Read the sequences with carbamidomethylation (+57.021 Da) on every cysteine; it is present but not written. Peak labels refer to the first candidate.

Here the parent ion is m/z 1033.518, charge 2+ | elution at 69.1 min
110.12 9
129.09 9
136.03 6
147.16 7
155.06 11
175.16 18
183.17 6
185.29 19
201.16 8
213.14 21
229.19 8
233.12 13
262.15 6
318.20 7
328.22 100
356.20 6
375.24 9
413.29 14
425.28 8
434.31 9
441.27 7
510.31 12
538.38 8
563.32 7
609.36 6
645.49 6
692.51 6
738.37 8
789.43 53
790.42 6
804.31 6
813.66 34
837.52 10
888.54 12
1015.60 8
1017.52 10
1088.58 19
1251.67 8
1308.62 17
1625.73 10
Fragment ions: 175.16 -> y1 +R, 434.31 -> y3 +MK, 563.32 -> y4 +E, 692.51 -> y5 +E, 789.43 -> y6 +P, 888.54 -> y7 +V, 1017.52 -> y8 +E, 1088.58 -> y9 +A, 1251.67 -> y10 +Y, 1308.62 -> y11 +G, 1625.73 -> y14 +PGY, 813.66 -> y14++, 213.14 -> b2 +LV, 328.22 -> b3 +D, 441.27 -> b4 +L, 538.38 -> b5 +P, 185.29 -> a2, 413.29 -> a4, 510.31 -> a5, 136.03 -> immonium Y, 790.42 -> y6 13C
Peptide: LVDLPGYGYAEVPEEMKR, probability 0.99
Mods: none | Formula: C93H144N22O29S | Theoretical neutral mass: 2065.0190 Da | Matched intensity: 73% | Bond coverage: 14 of 17 | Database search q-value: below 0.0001 | Precursor neutral mass: 2065.021 Da | Residues the ladder does not order: L1-V2, G6-Y7, M16-K17

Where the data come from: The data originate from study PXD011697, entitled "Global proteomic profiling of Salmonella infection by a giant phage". Organism: Salmonella phage SPN3US. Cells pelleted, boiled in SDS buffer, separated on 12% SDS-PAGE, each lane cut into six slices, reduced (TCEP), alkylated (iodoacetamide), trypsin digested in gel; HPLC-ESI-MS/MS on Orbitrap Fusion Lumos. Sample details: material: cells; medium: M9CA medium with glucose. Cleaved with trypsin. Spectrometer: Orbitrap Fusion Lumos. Low-resolution MS/MS; allow 0.5 m/z on fragment masses.